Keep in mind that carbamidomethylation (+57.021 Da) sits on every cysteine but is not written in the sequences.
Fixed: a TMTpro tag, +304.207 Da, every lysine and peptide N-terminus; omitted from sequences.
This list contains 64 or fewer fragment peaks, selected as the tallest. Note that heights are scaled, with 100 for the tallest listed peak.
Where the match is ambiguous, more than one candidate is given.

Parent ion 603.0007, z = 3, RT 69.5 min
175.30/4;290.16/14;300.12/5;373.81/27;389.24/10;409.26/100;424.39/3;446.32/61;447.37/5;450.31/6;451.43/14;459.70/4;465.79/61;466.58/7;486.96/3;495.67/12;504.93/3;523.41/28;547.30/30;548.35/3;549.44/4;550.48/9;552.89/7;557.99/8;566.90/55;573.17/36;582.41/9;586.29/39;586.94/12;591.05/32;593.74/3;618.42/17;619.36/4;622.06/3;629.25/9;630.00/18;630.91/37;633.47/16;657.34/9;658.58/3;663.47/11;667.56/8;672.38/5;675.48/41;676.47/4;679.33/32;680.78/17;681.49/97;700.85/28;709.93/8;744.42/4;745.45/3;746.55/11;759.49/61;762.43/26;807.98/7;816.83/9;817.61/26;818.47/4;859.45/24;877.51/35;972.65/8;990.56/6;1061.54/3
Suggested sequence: ASVALALDSGATGVDR, high, 99%
PTMs: only the fixed ones; Calculated mass: 1805.9808 Da; Backbone bonds with an ion: 12 of 15; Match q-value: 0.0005; Protein match: TetR family transcriptional regulator (DEJ46_08545, A0A5P2ANL0); Protein's organism: Streptomyces venezuelae; Order not shown by the fragments: A1-A4
What each peak is: y1 175.30, y2 290.16, y3 389.24, y4 446.32, y5 547.30, y6 618.42, y7 675.48, y8 762.43, y9 877.51, y10 990.56, y10++ 495.67, y11 1061.54, b4 633.47, b5 746.55, b6 817.61, b8++ 523.41, b9++ 566.90, b11++ 630.91, b12++ 681.49, b13++ 709.93, b14++ 759.49, y7-H2O 657.34, y8-H2O 744.42, y9-H2O 859.45, y10-H2O++ 486.96, b9-H2O++ 557.99, b11-H2O++ 622.06, b15-H2O++ 807.98, y4 M+1 447.37, y5 M+1 548.35, y6 M+1 619.36, y7 M+1 676.47, b6 M+1 818.47

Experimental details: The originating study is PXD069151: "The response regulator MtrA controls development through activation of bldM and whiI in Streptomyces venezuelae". This sample is of Streptomyces venezuelae origin. The digestion used trypsin. Fragment spectra were generated by CID and measured on Orbitrap Eclipse. Low-resolution MS/MS; allow 0.5 m/z on fragment masses.